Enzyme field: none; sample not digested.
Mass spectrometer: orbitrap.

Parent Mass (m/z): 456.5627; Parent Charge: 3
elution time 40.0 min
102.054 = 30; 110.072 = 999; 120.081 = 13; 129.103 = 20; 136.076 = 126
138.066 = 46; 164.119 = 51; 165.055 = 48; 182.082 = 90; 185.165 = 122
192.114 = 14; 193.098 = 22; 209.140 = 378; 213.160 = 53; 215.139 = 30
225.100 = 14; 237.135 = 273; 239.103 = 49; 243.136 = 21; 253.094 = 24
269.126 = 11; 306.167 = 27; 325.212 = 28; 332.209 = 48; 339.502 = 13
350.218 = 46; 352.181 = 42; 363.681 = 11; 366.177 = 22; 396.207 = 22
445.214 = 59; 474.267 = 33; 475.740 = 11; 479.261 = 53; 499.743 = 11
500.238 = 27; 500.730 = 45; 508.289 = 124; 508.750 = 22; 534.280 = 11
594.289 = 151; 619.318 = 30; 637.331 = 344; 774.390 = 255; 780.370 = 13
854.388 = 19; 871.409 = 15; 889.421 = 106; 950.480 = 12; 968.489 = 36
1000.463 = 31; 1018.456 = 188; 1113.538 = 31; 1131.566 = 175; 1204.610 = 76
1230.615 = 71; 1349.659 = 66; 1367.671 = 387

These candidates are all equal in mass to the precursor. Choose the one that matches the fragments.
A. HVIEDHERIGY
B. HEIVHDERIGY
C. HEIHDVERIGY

A (HVIEDHERIGY). Compare the matched b and y ions: 15 for A, 11 for B and 8 for C.

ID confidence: 99%
Interpreted peaks:
m/z 102.054: immonium E
m/z 110.072: immonium H
m/z 136.076: immonium Y
m/z 182.082: y1
m/z 185.165: int. VI-28
m/z 209.140: a2
m/z 213.160: int. VI
m/z 215.139: int. IE-28
m/z 225.100: int. DH-28
m/z 237.135: b2
m/z 239.103: y2
m/z 243.136: int. IE
m/z 253.094: int. DH
m/z 332.209: b3-18
m/z 350.218: b3
m/z 366.177: b6^2
m/z 445.214: y7^2
m/z 479.261: b4
m/z 499.743: b8-18^2
m/z 500.238: b8-17^2
m/z 500.730: y8-18^2
m/z 508.289: y4
m/z 508.750: b8^2
m/z 594.289: b5
m/z 619.318: y5-18
m/z 637.331: y5
m/z 774.390: y6
m/z 871.409: y7-18
m/z 889.421: y7
m/z 1018.456: y8
m/z 1113.538: y9-18
m/z 1230.615: y10
m/z 1367.671: precursor